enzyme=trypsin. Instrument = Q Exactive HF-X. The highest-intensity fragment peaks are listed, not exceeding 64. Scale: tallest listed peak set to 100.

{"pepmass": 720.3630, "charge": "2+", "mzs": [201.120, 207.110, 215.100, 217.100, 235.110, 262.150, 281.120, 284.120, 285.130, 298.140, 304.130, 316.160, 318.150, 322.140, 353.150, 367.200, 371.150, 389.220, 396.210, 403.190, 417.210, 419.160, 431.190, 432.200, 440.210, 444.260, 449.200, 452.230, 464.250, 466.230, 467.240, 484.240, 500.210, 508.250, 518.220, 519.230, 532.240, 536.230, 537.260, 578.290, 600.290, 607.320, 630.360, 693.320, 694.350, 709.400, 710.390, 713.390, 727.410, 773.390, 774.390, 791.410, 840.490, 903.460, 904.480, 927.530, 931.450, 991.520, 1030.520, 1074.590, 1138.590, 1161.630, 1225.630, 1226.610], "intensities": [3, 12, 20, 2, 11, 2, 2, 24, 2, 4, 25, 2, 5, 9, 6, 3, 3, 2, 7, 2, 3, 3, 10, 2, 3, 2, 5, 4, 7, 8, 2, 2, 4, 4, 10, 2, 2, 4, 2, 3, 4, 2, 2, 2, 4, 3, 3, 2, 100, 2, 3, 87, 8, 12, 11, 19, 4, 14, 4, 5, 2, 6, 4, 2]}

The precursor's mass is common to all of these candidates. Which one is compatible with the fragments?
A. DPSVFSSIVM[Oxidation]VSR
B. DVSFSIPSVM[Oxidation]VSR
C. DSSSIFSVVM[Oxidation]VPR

DVSFSIPSVM[Oxidation]VSR, candidate B.

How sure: very high
Labelled peaks: 727.41 y_7-64, 791.41 y_7, 304.13 internal-SFS-18, 284.12 b_3-18, 215.10 b_2, 991.52 y_9, 904.48 y_8, 431.19 b_4-18, 518.22 b_5-18, 322.14 internal-SFS, 840.49 y_8-64, 396.21 y_7^2, 1074.59 y_10-64, 449.20 b_4, 536.23 b_5, 694.35 y_6, 508.25 y_4, 1225.63 y_11, 774.39 y_7-17, 1138.59 y_10, 262.15 y_2, 607.32 y_5, 773.39 y_7-18